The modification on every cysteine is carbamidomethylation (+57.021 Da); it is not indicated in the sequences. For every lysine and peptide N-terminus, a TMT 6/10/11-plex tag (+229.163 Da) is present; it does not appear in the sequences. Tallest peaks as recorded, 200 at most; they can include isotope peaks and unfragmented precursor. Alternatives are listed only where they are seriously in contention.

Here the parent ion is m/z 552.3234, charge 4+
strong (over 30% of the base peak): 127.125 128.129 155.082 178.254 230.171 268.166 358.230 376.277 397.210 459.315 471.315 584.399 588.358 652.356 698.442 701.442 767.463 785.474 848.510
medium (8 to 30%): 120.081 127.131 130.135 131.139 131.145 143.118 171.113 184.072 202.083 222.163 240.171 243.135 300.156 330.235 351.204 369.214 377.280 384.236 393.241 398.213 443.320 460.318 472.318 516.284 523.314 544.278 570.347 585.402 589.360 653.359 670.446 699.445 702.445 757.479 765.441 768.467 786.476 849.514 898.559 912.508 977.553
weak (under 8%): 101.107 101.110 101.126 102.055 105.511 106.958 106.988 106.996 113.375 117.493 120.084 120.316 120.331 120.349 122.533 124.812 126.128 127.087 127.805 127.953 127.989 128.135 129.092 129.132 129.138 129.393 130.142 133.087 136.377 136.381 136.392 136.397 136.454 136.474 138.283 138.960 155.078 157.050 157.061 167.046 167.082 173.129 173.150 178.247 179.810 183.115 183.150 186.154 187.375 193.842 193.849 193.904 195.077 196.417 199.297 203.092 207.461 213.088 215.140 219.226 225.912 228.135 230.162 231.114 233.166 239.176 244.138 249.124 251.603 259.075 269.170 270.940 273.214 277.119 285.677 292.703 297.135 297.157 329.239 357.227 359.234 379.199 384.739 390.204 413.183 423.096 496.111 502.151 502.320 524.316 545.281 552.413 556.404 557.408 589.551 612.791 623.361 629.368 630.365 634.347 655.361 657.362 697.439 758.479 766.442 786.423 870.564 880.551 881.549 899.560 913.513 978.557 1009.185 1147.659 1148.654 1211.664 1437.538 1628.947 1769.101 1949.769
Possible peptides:
  QILNSIPGLEFIEM(+15.99)K (0.99)
PTMs: oxidation on M14
Formula: C95[13C]8H170N20[15N]2O28S
Theoretical neutral mass: 2205.2485 Da
Bonds covered: 12 of 14
Protein match: Glycolate oxidase iron-sulfur subunit (Dhaf_4517, B8FWM0)
Peaks accounted for: y1 +K (376.277), y2 +M(+15.99) (523.314), y3 +E (652.356), y4 +I (765.441), y5 +F (912.508), y8 +GLE (1211.664), b1 +Q (358.230), b2 +I (471.315), b3 +L (584.399), b4 +N (698.442), b5 +S (785.474), b6 +I (898.559), y2-CH4SO (459.315), y3-CH4SO (588.358), y3-H2O (634.347), y4-CH4SO (701.442), y5-CH4SO (848.510), y6-CH4SO (977.553), y8-CH4SO (1147.659), b5-H2O (767.463), b6-H2O (880.551), a1 (330.235), a2 (443.320), a3 (556.404), a4 (670.446), a5 (757.479), a6 (870.564), internal-PG-CO (127.087), internal-GL-CO (143.118), internal-PG (155.082), internal-GL (171.113), internal-NS-H2O (184.072), internal-NS (202.083), internal-LE-CO (215.140), internal-LN (228.135), internal-LE (243.135), internal-EF-CO (249.124), internal-IPG (268.166), internal-EF (277.119), internal-GLE (300.156), internal-LEF (390.204), internal-PGLE (397.210), internal-PGLEF (544.278), internal-PGLEFI (657.362), E immonium (102.055), F immonium (120.081), cleaved tag (230.171), reporter (126.128), reporter (127.125), reporter (127.131), reporter (128.129), reporter (128.135), reporter (129.132), reporter (129.138), reporter (130.135), reporter (130.142), reporter (131.139), reporter (131.145), internal-LE 13C (244.138), internal-IPG 13C (269.170), b1 13C (359.234), y1 13C (377.280), internal-PGLE 13C (398.213), y2-CH4SO 13C (460.318), b2 13C (472.318), y2 13C (524.316), internal-PGLEF 13C (545.281), a3 13C (557.408), b3 13C (585.402), y3-CH4SO 13C (589.360), y3 13C (653.359), b4 13C (699.445), y4-CH4SO 13C (702.445), a5 13C (758.479), y4 13C (766.442), b5-H2O 13C (768.467), b5 13C (786.476), y5-CH4SO 13C (849.514), b6-H2O 13C (881.549), b6 13C (899.560), y5 13C (913.513), y6-CH4SO 13C (978.557), y8-CH4SO 13C (1148.654)

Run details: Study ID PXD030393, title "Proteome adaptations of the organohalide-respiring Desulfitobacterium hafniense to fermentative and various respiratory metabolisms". The biological material was derived from Desulfitobacterium hafniense DCB-2. Sample conditions: strain: DCB-2; material: cells; extract: OFF-Gel peptide fraction; fraction: 02. Peptides were generated by digestion with trypsin. The peptide ions were fragmented by HCD; the mass spectrometer was Orbitrap Fusion Lumos.